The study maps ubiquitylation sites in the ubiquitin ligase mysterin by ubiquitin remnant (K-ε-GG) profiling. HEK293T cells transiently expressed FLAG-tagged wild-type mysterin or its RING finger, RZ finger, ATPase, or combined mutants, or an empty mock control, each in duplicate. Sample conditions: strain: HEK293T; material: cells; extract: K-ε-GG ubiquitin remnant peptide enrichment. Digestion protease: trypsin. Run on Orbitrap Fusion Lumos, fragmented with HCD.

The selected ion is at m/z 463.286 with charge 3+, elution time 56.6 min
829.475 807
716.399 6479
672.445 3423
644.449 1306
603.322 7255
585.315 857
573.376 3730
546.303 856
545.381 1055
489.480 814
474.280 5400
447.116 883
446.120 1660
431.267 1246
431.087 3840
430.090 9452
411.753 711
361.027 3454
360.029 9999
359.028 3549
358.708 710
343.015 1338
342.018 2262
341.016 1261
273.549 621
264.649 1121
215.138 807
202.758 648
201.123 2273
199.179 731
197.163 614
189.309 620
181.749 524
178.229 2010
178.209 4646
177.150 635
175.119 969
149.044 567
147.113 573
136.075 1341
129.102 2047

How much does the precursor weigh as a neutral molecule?
1386.836 Da, calculated as (m/z − 1.00728) × 3.

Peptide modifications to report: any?
Yes, the peptide carries a diglycine remnant of ubiquitin on K10.

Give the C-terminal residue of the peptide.
That is arginine (R).

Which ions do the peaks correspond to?
175.119 y1+ +R; 474.280 y3+ +GK[GG]; 603.322 y4+ +E; 716.399 y5+ +L; 358.708 y5++; 573.376 b5+; 672.445 b6+ +V; 585.315 y4-H2O+; 545.381 a5+; 644.449 a6+; 431.267 internal IAFV

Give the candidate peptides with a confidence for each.
KIIAFVLEGK[GG]R [0.99]

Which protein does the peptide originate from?
Trans-Golgi network integral membrane protein 2 (TGOLN2, O43493), residues 408 to 418.

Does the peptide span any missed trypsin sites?
After K1; 1 in total.

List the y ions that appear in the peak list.
y1, y3, y4 and y5.

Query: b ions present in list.
b5 and b6.